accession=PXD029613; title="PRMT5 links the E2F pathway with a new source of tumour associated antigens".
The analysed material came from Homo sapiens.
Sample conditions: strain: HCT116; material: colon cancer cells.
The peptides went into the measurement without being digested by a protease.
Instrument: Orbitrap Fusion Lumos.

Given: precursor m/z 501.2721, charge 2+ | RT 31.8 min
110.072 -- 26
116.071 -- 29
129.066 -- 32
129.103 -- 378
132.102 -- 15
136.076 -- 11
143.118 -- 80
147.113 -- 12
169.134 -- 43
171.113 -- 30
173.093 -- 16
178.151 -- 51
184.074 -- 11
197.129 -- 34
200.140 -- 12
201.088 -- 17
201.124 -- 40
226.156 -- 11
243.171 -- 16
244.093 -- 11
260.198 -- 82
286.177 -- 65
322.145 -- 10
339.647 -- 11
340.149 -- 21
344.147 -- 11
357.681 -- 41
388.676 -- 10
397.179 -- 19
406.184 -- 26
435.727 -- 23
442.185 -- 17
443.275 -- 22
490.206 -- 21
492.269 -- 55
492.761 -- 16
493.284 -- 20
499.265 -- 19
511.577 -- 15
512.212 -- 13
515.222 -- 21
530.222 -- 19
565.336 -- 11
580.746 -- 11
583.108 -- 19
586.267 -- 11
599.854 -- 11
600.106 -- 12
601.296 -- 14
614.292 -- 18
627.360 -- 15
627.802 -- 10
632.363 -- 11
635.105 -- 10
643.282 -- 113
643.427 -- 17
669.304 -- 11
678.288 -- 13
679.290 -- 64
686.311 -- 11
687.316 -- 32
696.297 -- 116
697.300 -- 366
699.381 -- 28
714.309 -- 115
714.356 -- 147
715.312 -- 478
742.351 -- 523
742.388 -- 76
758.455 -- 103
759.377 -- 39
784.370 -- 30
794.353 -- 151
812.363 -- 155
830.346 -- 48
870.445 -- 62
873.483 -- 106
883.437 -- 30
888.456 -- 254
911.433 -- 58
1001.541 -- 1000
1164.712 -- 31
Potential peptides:
  GADDRQVKI	secure
Formula: C41H72N14O15; Error: -0.5 ppm; Backbone bonds with an ion: 7 of 8; Order taken from the database: G1-A2
Assigned peaks: b2 = 129.066, y1 = 132.102, y2-17 = 243.171, b3 = 244.093, y2 = 260.198, b6^2 = 322.145, b8^2 = 435.727, prec-18^2 = 492.269, prec-17^2 = 492.761, int(DRQV) = 499.265, b5 = 515.222, b6 = 643.282, y5 = 643.427, a7 = 714.356, b7 = 742.351, y6 = 758.455, b8 = 870.445, y7 = 873.483, prec = 1001.541